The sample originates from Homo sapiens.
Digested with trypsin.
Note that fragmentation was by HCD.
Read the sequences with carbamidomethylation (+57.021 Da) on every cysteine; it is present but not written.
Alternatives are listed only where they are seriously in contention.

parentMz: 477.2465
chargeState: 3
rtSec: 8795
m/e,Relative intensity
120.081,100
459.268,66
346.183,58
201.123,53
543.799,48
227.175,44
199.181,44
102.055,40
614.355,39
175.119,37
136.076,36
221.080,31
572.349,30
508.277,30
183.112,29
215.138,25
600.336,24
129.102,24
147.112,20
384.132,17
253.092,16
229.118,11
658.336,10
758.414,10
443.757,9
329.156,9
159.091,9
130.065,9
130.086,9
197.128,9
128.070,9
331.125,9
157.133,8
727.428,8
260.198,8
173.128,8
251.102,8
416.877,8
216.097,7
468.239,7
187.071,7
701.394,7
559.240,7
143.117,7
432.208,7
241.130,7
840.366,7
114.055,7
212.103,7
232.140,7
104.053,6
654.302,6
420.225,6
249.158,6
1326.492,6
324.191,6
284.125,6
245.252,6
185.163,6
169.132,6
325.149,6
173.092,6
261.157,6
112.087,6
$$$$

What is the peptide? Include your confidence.
1. EVNTDLGELLNGR - 99%

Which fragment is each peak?
175.119 [y1], 232.140 [y2], 346.183 [y3], 459.268 [y4], 572.349 [y5], 701.394 [y6], 758.414 [y7], 229.118 [b2], 559.240 [b5], 329.156 [y3-NH3], 325.149 [b3-H2O], 840.366 [b8-H2O], 102.055 [a1], 201.123 [a2], 331.125 [NTD internal], 112.087 [imm. R-NH3]

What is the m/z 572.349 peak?
m/z 572.349, ion y5, the last 5 residues (LLNGR), charge 1+.

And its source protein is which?
INO80 complex subunit D (INO80D, Q53TQ3), residues 708 to 720.

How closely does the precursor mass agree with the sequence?
By calculation the m/z is 477.2476, which means an error of -2.2 ppm.

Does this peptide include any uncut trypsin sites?
None were missed.